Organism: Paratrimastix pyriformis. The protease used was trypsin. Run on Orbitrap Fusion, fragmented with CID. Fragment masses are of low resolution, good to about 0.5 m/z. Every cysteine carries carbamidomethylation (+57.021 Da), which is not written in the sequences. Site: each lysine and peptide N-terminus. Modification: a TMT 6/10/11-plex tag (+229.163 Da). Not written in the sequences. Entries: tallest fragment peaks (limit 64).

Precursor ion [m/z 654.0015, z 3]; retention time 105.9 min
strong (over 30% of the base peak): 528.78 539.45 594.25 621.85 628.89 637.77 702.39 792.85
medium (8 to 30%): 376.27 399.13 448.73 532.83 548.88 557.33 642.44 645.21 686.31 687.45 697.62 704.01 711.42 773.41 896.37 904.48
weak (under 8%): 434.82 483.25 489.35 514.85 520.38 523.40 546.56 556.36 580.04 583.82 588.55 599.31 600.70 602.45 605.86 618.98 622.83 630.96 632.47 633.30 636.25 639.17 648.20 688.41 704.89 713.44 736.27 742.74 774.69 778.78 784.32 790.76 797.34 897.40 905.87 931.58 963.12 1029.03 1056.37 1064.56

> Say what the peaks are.
376.27 y1 +K; 539.45 y2 +Y; 686.31 y3 +F; 773.41 y4 +S; 904.48 y5 +M; 1064.56 y6 +C; 532.83 y6++; 713.44 y9++ +DFV; 399.13 b5++; 896.37 b6 +V; 448.73 b6++; 528.78 b7++ +C; 594.25 b8++ +M; 637.77 b9++ +S; 711.42 b10++ +F; 792.85 b11++ +Y; 628.89 b9-H2O++; 702.39 b10-H2O++; 687.45 y3 isotope; 897.40 b6 isotope

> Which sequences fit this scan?
HPADFVCMSFYK (near certain, 99%)

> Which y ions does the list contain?
y1, y2, y3, y4, y5, y6 and y9.

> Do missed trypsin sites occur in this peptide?
It has none.

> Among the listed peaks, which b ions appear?
b5, b6, b7, b8, b9, b10 and b11.

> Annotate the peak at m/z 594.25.
Peak m/z 594.25 -> b8++: the first 8 residues (HPADFVCM), charge 2+.